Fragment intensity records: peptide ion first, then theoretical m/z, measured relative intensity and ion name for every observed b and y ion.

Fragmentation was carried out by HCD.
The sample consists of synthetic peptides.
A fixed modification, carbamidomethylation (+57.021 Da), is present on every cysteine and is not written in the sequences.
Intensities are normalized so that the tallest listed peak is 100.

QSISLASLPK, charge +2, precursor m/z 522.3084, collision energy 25
147.113 5 y1
216.098 20 b2
244.166 65 y2
314.705 1 y6++
329.182 10 b3
357.250 11 y3
358.221 7 y7++
414.763 9 y8++
416.214 2 b4
444.282 28 y4
458.279 1 y9++
515.319 100 y5
529.298 1 b5
600.335 1 b6
628.403 39 y6
687.367 1 b7
715.435 92 y7
800.451 1 b8
828.519 32 y8
915.551 12 y9

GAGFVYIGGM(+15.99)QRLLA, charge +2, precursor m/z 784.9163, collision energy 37
129.066 16 b2
186.087 49 b3
203.139 8 y2
333.156 60 b4
432.224 25 b5
472.324 8 y4
595.287 8 b6
600.383 14 y5
747.418 10 y6
804.440 17 y7
861.461 100 y8
974.545 37 y9
1137.609 49 y10
1236.677 13 y11

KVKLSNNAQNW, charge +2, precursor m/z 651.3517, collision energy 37
205.097 97 y1
228.171 43 b2
319.140 93 y2
356.266 36 b3
392.737 10 b7++
428.256 28 b8++
447.199 9 y3
469.350 39 b4
492.285 18 b9++
549.307 13 b10++
556.382 20 b5
670.425 33 b6
784.468 49 b7
855.505 100 b8
983.563 84 b9
1074.533 12 y9
1097.606 38 b10

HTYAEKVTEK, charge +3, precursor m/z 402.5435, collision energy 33
147.113 100 y1
239.114 36 b2
377.203 47 y3
402.177 20 b3
473.214 22 b4
476.271 34 y4
602.257 25 b5
604.366 21 y5
804.446 19 y7

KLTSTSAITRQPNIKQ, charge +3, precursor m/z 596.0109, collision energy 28
147.076 47 y1
242.186 13 b2
275.171 23 y2
343.234 4 b3
388.255 2 y3
492.783 2 y8++
530.311 4 b10++
594.341 11 b11++
599.351 5 y5
618.346 2 b6
628.359 7 y11++
678.883 9 y12++
689.383 6 b7
699.889 34 b13++
722.399 21 y13++
756.431 60 b14++
772.923 100 y14++
802.467 3 b8
820.478 62 b15++
829.465 63 y15++
984.559 4 y8
1097.643 2 y9
1187.674 2 b11

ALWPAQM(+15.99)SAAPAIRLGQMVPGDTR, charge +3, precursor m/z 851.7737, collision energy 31
175.119 10 y1
185.128 7 b2
276.167 100 y2
371.208 4 b3
468.261 2 b4
545.268 8 y5
644.336 2 y6
667.356 1 b6
707.385 5 y13++
755.912 15 y14++
775.377 2 y7
791.430 10 y15++
826.949 6 y16++
870.465 15 y17++
943.982 24 y18++
1008.012 11 y19++
1043.530 16 y20++
1092.057 34 y21++
1185.096 3 y22++
1211.588 2 b12
1480.773 2 b14

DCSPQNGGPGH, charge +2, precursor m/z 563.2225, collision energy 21
276.065 61 b2
363.097 42 b3
382.178 17 y8++
424.194 15 y5
425.694 23 y9++
505.709 9 y10++
538.237 11 y6
763.348 100 y8
850.380 75 y9

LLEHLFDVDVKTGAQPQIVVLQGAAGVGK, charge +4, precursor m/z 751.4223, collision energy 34
147.113 10 y1
204.134 49 y2
227.175 8 b2
247.142 3 b4++
303.203 13 y3
344.193 5 y8++
360.224 41 y4
400.735 10 y9++
431.261 32 y5
434.732 4 b7++
450.269 2 y10++
493.277 24 b4
499.803 2 y11++
502.298 18 y6
541.779 9 b9++
556.298 7 b15+++
559.320 100 y7
588.649 3 b16+++
591.314 2 b10++
606.361 32 b5
631.335 5 b17+++
668.901 3 y14++
669.030 9 b18+++
687.378 47 y8
702.053 2 b19+++
705.885 4 b12++
734.396 4 b13++
753.429 15 b6
769.914 13 b14++
800.462 73 y9
833.944 65 b15++
868.456 24 b7
882.470 9 b16++
899.531 53 y10
946.499 40 b17++
967.525 25 b8
998.599 32 y11
1003.041 18 b18++
1052.575 11 b19++
1082.552 24 b9
1102.110 4 b20++
1111.683 11 y12
1181.620 30 b10
1309.715 3 b11
1538.821 2 b14
1666.880 4 b15

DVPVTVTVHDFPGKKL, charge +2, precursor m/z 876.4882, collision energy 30
215.103 6 b2
260.197 15 y2
312.155 8 b3
445.313 3 y4
542.366 19 y5
671.380 10 y12++
689.434 12 y6
769.440 100 y14++
804.461 6 y7
810.941 3 b15++
818.975 6 y15++
941.520 19 y8
1040.589 6 y9
1141.636 26 y10
1210.610 6 b11
1240.705 10 y11
1341.753 20 y12
1440.821 6 y13
1492.779 5 b14
1537.874 8 y14

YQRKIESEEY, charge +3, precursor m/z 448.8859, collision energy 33
182.081 100 y1
292.129 9 b2
345.208 4 b5++
409.730 5 b6++
449.214 9 y7++
453.246 14 b7++
517.767 18 b8++
576.325 12 b4
582.288 11 b9++
689.409 8 b5
818.452 20 b6
905.484 3 b7
1034.526 5 b8

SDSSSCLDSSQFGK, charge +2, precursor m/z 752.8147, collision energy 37
147.113 14 y1
203.066 100 b2
204.134 56 y2
290.098 30 b3
351.203 79 y3
377.130 2 b4
464.162 2 b5
479.261 16 y4
566.293 29 y5
653.325 50 y6
768.352 67 y7
881.436 40 y8
1041.467 23 y9
1128.499 21 y10
1215.531 8 y11
1302.563 5 y12

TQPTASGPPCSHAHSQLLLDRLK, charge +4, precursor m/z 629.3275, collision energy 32
147.113 7 y1
230.114 100 b2
379.250 3 y6++
416.298 14 y3
531.325 10 y4
611.867 8 y10++
624.668 37 y16+++
643.676 18 y17+++
644.409 19 y5
647.385 4 y11++
672.686 16 y18+++
696.365 22 y19+++
715.915 4 y12++
730.048 13 y20+++
759.431 9 y13++
762.399 88 y21+++
839.446 6 y14++
870.577 11 y7
887.973 42 y15++
935.947 4 b18++
936.499 53 y16++
965.010 41 y17++
998.636 5 y8
1008.526 48 y18++
1044.044 50 y19++
1094.568 30 y20++
1222.727 6 y10